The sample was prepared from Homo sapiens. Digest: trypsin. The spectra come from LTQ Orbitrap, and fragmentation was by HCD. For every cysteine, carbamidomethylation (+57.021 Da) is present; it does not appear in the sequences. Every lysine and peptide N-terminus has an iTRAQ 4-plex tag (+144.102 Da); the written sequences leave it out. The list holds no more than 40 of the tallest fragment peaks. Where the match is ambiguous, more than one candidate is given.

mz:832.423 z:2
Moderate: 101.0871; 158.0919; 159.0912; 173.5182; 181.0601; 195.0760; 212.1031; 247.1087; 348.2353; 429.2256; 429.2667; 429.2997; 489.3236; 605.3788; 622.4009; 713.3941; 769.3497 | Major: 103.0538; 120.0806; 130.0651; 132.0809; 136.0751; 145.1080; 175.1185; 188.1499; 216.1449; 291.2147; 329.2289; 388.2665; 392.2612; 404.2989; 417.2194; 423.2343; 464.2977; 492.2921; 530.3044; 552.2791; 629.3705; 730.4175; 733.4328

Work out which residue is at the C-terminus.
Arginine (R)

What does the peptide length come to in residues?
Residues: 12.

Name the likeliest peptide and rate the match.
ALYLQYTDETFR
Confidence in the match: 0.99

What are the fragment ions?
175.1185: y1
423.2343: y3
552.2791: y4
216.1449: b1
329.2289: b2
492.2921: b3
605.3788: b4
733.4328: b5
158.0919: y1-NH3
188.1499: a1
464.2977: a3
120.0806: imm(F)
136.0751: imm(Y)
145.1080: tag ion

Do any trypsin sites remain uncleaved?
Missed cleavages: none.